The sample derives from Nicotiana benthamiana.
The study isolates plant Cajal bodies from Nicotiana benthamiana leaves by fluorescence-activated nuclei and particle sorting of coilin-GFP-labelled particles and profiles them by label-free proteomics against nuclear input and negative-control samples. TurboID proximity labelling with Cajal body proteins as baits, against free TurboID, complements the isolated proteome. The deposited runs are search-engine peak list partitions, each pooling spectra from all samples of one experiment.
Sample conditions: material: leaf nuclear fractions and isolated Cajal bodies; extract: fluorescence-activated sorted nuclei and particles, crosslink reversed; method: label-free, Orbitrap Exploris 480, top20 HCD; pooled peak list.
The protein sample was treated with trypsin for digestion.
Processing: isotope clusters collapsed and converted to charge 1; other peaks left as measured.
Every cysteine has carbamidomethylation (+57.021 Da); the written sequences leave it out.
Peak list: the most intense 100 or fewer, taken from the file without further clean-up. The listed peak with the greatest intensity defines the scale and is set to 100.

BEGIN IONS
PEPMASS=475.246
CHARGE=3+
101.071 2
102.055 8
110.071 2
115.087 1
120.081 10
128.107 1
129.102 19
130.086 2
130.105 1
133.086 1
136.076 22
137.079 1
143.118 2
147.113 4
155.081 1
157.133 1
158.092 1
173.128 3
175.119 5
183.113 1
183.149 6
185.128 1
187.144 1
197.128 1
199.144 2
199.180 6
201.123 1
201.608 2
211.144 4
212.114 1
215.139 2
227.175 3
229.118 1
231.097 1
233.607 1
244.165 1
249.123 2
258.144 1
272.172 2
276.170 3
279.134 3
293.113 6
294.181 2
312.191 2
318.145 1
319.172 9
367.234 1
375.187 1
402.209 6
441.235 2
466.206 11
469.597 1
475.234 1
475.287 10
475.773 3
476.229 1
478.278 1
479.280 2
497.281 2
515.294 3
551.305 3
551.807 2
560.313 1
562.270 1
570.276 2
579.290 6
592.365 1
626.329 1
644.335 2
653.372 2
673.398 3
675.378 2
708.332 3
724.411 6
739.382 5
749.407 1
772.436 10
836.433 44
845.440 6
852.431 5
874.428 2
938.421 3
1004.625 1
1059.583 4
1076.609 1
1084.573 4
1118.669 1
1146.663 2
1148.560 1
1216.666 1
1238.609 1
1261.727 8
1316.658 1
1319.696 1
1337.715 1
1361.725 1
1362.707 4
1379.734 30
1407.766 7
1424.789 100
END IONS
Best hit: FKPLTEEIM[Oxidation]GSR (strong)
Elemental formula: C62H102N16O20S
Monoisotopic mass: 1422.7177 Da
Intensity explained: 18%
Backbone bonds with an ion: 8 of 11
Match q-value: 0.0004
Observed mass: 1422.716 Da
Residues the ladder does not order: F1-K2, P3-L4, G10-S11
Peaks accounted for:
y(4)	466.206
immonium F	120.081
y(3)	319.172
immonium E	102.055
y(4)-CH4SO	402.209
y(5)	579.290
b(7)	845.440
y(1)	175.119
y(6)	708.332
b(2)	276.170
y(5)-CH4SO	515.294
y(8)	938.421
y(6)-CH4SO	644.335
y(8)-CH4SO	874.428
y(4)-CH4SO 2+	201.608
b(5) 2+	294.181
y(10)	1148.560
y(1)-NH3	158.092
y(4) 2+	233.607
y(5)-NH3	562.270